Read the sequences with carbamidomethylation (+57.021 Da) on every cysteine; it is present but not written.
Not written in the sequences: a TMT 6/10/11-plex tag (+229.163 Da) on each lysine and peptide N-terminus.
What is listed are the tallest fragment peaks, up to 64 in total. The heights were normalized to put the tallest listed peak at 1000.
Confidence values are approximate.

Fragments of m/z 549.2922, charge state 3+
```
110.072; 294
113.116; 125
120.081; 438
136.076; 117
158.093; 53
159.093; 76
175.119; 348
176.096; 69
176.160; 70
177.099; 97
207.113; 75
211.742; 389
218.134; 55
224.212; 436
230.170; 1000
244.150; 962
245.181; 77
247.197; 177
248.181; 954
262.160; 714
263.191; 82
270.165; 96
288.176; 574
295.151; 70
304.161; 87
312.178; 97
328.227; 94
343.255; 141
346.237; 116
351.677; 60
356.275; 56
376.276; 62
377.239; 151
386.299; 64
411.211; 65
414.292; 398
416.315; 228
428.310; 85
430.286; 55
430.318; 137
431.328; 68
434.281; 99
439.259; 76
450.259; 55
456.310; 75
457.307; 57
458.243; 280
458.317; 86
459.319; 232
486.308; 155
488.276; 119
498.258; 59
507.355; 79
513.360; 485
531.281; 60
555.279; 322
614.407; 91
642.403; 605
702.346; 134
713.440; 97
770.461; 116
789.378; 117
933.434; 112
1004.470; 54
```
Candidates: {"LAVEAGSSFGWHR": "high"}
Error: -1.7 ppm | Bonds covered: 12 of 12 | Source protein: Transketolase (Synpcc7942_0538, Q31QU9) | Organism: Synechococcus elongatus | Precursor neutral mass: 1644.855 Da | Order not fixed by the main ion series: none
Peaks accounted for: 110.072: Imm-H, 120.081: Imm-F, 158.093: y1-NH3, 159.093: Imm-W, 175.119: y1, 230.170: whole tag, 295.151: y2-NH3, 312.178: y2, 343.255: b1, 351.677: y5 2+, 386.299: a2, 414.292: b2, 498.258: y3, 513.360: b3, 555.279: y4, 614.407: a4, 642.403: b4, 702.346: y5, 713.440: b5, 770.461: b6, 789.378: y6, 933.434: y8, 1004.470: y9

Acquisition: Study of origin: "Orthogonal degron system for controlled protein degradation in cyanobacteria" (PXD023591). Sample from Synechococcus elongatus PCC 7942 = FACHB-805. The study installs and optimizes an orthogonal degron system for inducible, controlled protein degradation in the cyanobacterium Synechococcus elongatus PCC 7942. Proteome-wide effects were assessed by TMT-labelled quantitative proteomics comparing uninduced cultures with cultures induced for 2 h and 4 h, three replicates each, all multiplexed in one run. Recorded for this sample: strain: PCC 7942; method: TMT labelling, nanoLC-MS/MS Q Exactive HF-X, HCD DDA; mixed conditions: uninduced, 2 h induced, 4 h induced degron system (3 replicates each). Protease for the digest: trypsin.